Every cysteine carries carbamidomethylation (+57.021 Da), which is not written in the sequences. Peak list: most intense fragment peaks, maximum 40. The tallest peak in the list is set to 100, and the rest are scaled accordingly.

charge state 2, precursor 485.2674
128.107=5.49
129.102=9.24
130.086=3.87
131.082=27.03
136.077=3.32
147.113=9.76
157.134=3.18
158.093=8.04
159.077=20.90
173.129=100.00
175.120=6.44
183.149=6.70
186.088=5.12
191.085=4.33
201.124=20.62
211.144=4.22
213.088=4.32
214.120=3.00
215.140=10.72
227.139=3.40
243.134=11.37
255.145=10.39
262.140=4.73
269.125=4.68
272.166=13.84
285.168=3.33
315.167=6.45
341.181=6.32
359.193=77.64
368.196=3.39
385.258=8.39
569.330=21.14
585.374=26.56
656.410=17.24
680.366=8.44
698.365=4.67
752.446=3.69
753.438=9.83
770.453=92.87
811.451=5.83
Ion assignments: {"147.113": "y1 +K", "262.140": "y2 +D", "359.193": "y3 +P", "569.330": "y5 +PI", "285.168": "y5++", "811.451": "y7 +LE", "159.077": "b2 +SA", "129.102": "y1-H2O", "130.086": "y1-NH3", "341.181": "y3-H2O", "680.366": "y6-H2O", "131.082": "a2"}
Matches:
1. SALEPIPDK | 0.99
Modified residues: none
Chemical formula: C43H72N10O15
Calculated mass: 968.5179 Da
Precursor mass error: +2.5 ppm
Bonds covered: 5 of 8
Taxon: Bombyx mori
Observed mass: 968.520 Da

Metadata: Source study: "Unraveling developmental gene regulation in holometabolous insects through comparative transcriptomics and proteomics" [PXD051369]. Derived from Bombyx mori. Conditions of this sample: material: whole animal; time: pupa, day 3 post-pupation; stage: pupa. Peptides were generated by digestion with trypsin. Measured on Orbitrap Exploris 480 (HCD).